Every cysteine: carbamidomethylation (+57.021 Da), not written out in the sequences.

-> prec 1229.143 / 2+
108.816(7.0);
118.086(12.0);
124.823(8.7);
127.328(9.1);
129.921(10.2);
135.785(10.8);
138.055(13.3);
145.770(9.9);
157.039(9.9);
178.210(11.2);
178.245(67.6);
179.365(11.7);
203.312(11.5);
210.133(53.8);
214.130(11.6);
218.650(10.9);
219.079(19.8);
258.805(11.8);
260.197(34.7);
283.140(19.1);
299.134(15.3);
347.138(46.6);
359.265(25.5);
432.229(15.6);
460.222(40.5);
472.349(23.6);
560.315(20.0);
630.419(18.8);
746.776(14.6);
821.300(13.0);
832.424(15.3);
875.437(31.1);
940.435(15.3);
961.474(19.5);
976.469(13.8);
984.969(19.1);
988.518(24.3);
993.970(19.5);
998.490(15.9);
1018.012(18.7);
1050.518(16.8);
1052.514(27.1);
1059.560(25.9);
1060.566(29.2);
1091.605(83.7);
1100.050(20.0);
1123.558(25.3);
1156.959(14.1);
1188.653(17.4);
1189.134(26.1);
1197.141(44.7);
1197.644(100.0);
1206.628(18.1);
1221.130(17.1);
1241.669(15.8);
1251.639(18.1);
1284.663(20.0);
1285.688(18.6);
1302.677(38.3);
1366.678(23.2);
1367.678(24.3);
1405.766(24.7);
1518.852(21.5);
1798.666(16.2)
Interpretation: AM[+15.9949]QIIDNHLAKDPNSYSALVLK, 0.99
Calculated monoisotopic mass: 2456.2733 Da | Matched intensity: 56% | Neutral mass: 2456.271 Da
Interpreted peaks:
m/z 219.079: b2+
m/z 260.197: y2+
m/z 283.140: b3-CH4SO+
m/z 299.134: internal-PNS
m/z 347.138: b3+
m/z 359.265: y3+
m/z 432.229: a4+
m/z 460.222: b4+
m/z 472.349: y4+
m/z 630.419: y6+
m/z 875.437: b8-CH4SO+
m/z 988.518: b9-CH4SO+
m/z 1052.514: b9+
m/z 1059.560: b10-CH4SO+
m/z 1060.566: b10-CH4SO+ iso1
m/z 1091.605: y10+
m/z 1123.558: b10+
m/z 1197.141: prec-CH4SO++
m/z 1197.644: prec-CH4SO++ iso1
m/z 1206.628: y11+
m/z 1251.639: b11+
m/z 1302.677: b12-CH4SO+
m/z 1366.678: b12+
m/z 1367.678: b12+ iso1
m/z 1405.766: y13+
m/z 1518.852: y14+

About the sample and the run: The sample under study is from Prevotella intermedia ATCC 25611 = DSM 20706. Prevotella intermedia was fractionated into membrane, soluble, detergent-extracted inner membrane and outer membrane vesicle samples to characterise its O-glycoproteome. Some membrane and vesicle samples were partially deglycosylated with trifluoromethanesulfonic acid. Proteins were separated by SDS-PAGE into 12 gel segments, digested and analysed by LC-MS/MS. The sample: strain: ATCC 25611. The proteins underwent trypsin digestion. The peptides were measured on Orbitrap Fusion Lumos.